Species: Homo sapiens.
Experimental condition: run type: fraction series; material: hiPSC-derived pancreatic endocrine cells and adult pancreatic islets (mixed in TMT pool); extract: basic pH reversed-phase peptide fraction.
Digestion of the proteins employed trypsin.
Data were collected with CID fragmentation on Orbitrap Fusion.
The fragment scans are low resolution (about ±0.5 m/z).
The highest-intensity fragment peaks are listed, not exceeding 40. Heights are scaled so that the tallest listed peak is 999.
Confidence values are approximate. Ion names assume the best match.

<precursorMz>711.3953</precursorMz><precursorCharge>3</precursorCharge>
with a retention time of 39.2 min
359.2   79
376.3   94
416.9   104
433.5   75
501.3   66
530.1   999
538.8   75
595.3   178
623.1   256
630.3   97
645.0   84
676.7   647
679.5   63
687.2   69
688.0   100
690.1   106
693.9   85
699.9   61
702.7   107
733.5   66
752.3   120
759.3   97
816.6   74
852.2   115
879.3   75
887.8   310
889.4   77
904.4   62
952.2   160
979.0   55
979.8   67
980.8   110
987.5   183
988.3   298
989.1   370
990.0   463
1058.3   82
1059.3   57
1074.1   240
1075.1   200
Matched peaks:
376.3: y1 +K(tmt)
733.5: y2 +K(tmt)
416.9: y3++ +V
530.1: y5++ +PE
623.1: y7++ +GE
687.2: y8++ +E
752.3: y9++ +E
816.6: y10++ +E
852.2: y11++ +A
887.8: y12++ +A
501.3: b3 +(tmt)-EAA
630.3: b4 +E
759.3: b5 +E
Peptide: (tmt)-EAAEEEGEPEVK(tmt)K(tmt)
Estimated confidence: 0.99
Other possibilities: none
Elemental formula: C84[13C]12H157N18[15N]3O32; Monoisotopic mass: 2131.1617 Da; Share of listed intensity explained: 37%